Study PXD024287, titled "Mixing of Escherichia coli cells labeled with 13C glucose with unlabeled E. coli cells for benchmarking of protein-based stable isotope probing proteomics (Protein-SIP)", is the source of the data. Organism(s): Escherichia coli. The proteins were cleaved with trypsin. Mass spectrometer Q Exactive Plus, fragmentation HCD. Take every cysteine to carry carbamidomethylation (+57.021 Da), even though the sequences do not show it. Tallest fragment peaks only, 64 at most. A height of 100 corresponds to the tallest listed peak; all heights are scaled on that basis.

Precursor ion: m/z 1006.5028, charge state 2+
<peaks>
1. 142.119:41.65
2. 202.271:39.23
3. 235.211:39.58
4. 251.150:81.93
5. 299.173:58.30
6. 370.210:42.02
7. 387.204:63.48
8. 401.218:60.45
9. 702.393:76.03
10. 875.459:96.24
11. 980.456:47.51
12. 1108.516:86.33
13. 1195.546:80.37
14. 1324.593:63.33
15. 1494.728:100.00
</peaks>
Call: LGFTVAVESGAGQLASFDDK (good)
Mods: none
Theoretical neutral mass: 2010.9898 Da
Error: +0.6 ppm
From protein: NAD(P) transhydrogenase subunit alpha (pntA, P07001)
Residues: 29-48
Observed mass: 2010.991 Da
Fragment annotation: 1108.52 -> y11, 1195.55 -> y12, 1324.59 -> y13, 401.22 -> b4-H2O, 980.46 -> y9